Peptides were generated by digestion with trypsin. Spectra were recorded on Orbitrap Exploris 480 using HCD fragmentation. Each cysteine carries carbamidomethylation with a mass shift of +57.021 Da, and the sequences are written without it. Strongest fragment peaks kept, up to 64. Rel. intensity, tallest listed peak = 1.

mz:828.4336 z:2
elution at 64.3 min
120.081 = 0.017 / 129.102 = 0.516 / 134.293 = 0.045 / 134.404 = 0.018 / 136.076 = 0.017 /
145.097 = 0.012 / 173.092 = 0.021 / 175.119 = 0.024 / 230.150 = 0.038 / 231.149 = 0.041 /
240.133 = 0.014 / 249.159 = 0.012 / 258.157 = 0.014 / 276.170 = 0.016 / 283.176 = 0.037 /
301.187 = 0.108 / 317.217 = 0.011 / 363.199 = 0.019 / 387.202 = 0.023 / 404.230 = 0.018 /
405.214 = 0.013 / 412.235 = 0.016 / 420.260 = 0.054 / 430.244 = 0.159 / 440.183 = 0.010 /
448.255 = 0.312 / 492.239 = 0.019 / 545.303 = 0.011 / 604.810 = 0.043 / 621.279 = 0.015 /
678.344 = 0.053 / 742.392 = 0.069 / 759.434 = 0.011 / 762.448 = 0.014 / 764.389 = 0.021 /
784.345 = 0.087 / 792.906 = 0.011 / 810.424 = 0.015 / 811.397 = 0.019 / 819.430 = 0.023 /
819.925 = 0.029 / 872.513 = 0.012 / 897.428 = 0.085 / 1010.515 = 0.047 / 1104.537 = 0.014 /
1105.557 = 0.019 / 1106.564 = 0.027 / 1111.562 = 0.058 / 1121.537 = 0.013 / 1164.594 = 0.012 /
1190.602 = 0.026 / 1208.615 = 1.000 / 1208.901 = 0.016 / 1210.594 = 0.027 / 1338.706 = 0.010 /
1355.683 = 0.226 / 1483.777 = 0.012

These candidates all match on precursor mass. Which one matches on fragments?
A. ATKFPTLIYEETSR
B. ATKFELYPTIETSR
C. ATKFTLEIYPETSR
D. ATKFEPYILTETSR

Choose A, ATKFPTLIYEETSR. A count of matched b and y ions gives 19 for A, 13 for B, 13 for C and 13 for D.

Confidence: secure
Assigned peaks: y10 at 1208.62; b4 at 448.26; y11 at 1355.68; b4-H2O at 430.24; b3 at 301.19; y6 at 784.35; y7 at 897.43; y12(2+) at 742.39; y9 at 1111.56; a4 at 420.26; y11(2+) at 678.34; y8 at 1010.52; y10(2+) at 604.81; TK internal at 230.15; b3-H2O at 283.18; precursor-NH3(2+) at 819.93; y10-H2O at 1190.60; y1 at 175.12; precursor-H2O(2+) at 819.43; b2 at 173.09; y4 at 492.24; y3 at 363.20; imm F at 120.08; imm Y at 136.08; KF internal at 276.17; y5 at 621.28; y12 at 1483.78; a2 at 145.10; b7 at 759.43; b5 at 545.30